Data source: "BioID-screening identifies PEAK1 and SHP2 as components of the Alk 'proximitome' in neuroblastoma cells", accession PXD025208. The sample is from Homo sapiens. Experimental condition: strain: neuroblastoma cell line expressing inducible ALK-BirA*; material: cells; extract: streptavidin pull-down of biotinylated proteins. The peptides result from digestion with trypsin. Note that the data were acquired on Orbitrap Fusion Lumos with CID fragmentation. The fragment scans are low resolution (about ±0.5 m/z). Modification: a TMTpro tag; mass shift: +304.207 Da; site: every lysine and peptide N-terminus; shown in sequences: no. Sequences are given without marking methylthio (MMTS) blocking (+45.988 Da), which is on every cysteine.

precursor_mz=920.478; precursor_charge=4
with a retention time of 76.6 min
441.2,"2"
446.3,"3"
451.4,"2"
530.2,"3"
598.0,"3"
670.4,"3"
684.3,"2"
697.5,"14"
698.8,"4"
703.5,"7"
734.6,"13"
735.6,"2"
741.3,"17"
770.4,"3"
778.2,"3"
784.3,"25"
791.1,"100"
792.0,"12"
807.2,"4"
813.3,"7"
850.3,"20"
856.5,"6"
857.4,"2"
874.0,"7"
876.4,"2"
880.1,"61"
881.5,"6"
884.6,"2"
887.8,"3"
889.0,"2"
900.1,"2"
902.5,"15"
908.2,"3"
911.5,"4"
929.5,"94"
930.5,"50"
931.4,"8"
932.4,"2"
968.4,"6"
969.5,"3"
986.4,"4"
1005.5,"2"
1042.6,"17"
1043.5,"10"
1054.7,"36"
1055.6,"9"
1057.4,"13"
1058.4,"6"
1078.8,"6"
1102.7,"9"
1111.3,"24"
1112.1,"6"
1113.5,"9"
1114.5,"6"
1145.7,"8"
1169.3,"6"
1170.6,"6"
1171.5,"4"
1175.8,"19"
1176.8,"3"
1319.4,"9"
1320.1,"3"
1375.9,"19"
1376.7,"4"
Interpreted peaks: 446.3 -> y4 | 929.5 -> y9 | 1042.6 -> y10 | 1113.5 -> y11 | 734.6 -> b9^2 | 791.1 -> b10^2 | 1054.7 -> b15^2 | 1111.3 -> b16^2 | 1175.8 -> b17^2 | 1319.4 -> b20^2 | 1375.9 -> b21^2 | 911.5 -> y9-H2O | 930.5 -> y9 isotope | 1043.5 -> y10 isotope | 1114.5 -> y11 isotope
Top hit: GKAEAESDALPDDTVIESEALPSDIAAEAR (90%)
Modifications: only the fixed ones | Molecular formula: C144[13C]14H258N36[15N]4O59 | Share of listed intensity explained: 54% | Protein's organism: Homo sapiens | Measured neutral mass: 3677.883 Da